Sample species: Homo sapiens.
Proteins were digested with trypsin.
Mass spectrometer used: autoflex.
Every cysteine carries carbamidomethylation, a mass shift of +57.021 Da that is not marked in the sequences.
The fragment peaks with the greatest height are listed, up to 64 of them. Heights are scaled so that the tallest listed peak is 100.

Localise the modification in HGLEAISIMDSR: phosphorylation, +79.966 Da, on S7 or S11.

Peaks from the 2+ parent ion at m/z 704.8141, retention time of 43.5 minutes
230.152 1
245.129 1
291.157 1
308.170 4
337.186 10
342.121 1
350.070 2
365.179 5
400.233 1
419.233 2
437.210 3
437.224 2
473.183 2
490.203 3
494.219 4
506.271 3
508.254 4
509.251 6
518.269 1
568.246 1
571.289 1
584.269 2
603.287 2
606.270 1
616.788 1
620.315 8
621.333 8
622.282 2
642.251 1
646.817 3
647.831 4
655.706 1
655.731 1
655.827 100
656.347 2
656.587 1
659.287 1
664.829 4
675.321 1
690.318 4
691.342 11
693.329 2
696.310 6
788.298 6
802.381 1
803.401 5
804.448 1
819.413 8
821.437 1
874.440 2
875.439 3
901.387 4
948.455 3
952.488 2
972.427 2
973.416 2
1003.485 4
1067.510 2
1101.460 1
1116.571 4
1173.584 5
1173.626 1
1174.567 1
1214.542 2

The ion evidence from b8 at 821.437, b9 at 952.488 and b10 at 1067.510 matches a modified S11 and not a modification on S7. The modification resides on S11; written in full, HGLEAISIMDS(ph)R.

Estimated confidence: 99%
Explained peaks: 245.13 is internal-IM | 308.17 is b3 | 342.12 is y2 | 437.21 is b4 | 490.20 is y4-H3PO4 | 508.25 is b5 | 603.29 is y5-H3PO4 | 621.33 is b6 | 655.83 is precursor-H3PO4++ | 690.32 is y6-H3PO4 | 696.31 is precursor-NH3++ | 788.30 is y6 | 803.40 is y7-H3PO4 | 821.44 is b8 | 874.44 is y8-H3PO4 | 875.44 is y8-H3PO4 iso1 | 901.39 is y7 | 952.49 is b9 | 972.43 is y8 | 1003.49 is y9-H3PO4 | 1067.51 is b10 | 1101.46 is y9 | 1116.57 is y10-H3PO4 | 1173.58 is y11-H3PO4 | 1214.54 is y10